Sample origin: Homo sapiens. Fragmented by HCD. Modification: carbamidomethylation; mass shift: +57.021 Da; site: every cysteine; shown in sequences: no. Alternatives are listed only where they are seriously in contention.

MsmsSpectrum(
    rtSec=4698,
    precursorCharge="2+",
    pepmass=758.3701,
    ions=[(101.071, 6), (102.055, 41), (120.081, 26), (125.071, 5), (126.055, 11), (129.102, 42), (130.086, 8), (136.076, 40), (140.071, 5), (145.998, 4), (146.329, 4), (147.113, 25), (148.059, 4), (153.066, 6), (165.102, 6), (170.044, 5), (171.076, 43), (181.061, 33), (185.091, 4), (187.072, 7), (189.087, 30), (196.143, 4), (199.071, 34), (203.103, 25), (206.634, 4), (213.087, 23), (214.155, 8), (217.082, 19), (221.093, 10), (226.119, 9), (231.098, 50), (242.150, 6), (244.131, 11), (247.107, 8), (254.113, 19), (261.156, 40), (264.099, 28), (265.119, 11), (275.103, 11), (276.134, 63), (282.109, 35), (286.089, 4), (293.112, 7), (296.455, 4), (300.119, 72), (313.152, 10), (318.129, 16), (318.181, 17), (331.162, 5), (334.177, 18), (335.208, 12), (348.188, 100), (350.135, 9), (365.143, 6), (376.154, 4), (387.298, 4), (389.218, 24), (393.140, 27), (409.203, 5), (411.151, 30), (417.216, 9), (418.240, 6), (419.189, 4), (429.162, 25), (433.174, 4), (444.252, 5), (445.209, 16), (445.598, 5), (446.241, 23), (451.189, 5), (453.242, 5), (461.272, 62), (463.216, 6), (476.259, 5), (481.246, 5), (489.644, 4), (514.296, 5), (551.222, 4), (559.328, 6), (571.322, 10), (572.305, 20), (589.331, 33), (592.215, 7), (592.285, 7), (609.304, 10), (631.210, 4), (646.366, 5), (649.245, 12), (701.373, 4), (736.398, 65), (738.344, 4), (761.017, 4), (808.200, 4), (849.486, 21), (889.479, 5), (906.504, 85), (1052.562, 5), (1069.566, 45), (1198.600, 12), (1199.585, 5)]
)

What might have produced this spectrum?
{"ESTEYGLFQISNK": "99%"}

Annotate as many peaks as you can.
immonium Q at 101.071, a1 at 102.055, immonium F at 120.081, y1-H2O at 129.102, y1-NH3 at 130.086, immonium Y at 136.076, y1 at 147.113, a2 at 189.087, b2-H2O at 199.071, TE-CO internal at 203.103, TE-H2O internal at 213.087, QI-CO internal at 214.155, b2 at 217.082, YG internal at 221.093, TE internal at 231.098, QI internal at 242.150, y2-NH3 at 244.131, y2 at 261.156, EY-CO internal at 265.119, EY-H2O internal at 275.103, FQ internal at 276.134, EY internal at 293.112, b3-H2O at 300.119, b3 at 318.129, GLF internal at 318.181, y3-NH3 at 331.162, YGL internal at 334.177, y3 at 348.188, EYG internal at 350.135, LFQ internal at 389.218, b4-H2O at 429.162, GLFQ internal at 446.241, y4 at 461.272, EYGL internal at 463.216, YGLF internal at 481.246, y5-H2O at 571.322, y5-NH3 at 572.305, y5 at 589.331, b6-H2O at 649.245, y6 at 736.398, y7 at 849.486, y8-NH3 at 889.479, y8 at 906.504, y9 at 1069.566, y10 at 1198.600